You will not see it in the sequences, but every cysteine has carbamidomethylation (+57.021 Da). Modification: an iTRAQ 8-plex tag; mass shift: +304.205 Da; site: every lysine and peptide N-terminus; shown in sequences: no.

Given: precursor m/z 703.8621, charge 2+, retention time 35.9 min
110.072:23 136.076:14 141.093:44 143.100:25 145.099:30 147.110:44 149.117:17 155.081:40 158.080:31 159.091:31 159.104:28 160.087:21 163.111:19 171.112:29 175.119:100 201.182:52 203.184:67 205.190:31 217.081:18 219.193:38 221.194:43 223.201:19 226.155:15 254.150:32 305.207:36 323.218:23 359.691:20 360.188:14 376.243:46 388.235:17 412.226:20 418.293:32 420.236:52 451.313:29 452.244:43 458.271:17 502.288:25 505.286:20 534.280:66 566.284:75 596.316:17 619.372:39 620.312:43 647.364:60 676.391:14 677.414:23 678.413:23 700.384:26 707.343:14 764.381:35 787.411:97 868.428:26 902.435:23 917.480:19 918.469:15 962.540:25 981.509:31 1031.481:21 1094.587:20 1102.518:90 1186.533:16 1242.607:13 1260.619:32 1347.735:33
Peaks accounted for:
175.119	y1
700.384	y5
787.411	y6
902.435	y7
1031.481	y8
376.243	b1
505.286	b2
620.312	b3
707.343	b4
917.480	b6
159.091	immonium W
Assignment: AEDSPLWER - 99%
Molecular formula: C55[13C]7H95N16[15N]O20; Calculated mass: 1405.7144 Da; Mass error: -3.4 ppm; Intensity explained: 21%; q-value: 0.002; Termini: one end was not made by the enzyme; Order taken from the database: P5-L6, W7-E8

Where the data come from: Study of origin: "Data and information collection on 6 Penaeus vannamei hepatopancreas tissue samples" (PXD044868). This sample is of Penaeus vannamei origin. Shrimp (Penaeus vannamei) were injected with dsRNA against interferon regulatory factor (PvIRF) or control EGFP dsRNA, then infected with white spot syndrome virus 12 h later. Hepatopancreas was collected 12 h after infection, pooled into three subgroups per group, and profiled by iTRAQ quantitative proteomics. Sample details: material: hepatopancreas; treatment: white spot syndrome virus infection; time: 12 h post infection. Proteins were proteolysed with trypsin. What were the spectra measured on? Q Exactive HF.